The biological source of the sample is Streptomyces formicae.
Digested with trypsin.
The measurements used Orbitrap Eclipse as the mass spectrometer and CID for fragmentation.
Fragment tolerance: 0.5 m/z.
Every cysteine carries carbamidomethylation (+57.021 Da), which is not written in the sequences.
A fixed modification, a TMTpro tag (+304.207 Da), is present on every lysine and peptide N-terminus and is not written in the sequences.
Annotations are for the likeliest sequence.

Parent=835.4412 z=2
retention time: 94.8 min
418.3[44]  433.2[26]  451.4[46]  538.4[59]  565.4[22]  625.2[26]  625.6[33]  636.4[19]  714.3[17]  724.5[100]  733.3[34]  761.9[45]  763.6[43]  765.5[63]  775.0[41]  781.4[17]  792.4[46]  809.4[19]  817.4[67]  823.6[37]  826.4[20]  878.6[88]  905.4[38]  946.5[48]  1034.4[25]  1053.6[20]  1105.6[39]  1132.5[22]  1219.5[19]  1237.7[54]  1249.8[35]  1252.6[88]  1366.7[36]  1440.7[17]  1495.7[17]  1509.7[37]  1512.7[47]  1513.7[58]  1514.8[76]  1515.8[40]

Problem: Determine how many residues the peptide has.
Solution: Number of residues: 11.

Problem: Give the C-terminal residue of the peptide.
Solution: Arginine, symbol R.

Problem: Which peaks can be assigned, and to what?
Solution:
y3: 433.2
y6: 792.4
y7: 905.4
y8: 1034.4
y9: 1105.6
y10: 1252.6
b1: 418.3
b2: 565.4
b3: 636.4
b4: 765.5
b5: 878.6
b8: 1237.7
b9: 1366.7
b10: 1495.7
parent-H2O++: 826.4

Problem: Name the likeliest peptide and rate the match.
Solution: LFAELPFDEER
Chance of being right: 99%
Could also be: none close

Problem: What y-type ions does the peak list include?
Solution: y3, y6, y7, y8, y9 and y10.

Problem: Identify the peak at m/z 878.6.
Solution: For m/z 878.6, the assignment is b5: the first 5 residues (LFAEL), charge 1+.

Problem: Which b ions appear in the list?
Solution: b1, b2, b3, b4, b5, b8, b9 and b10.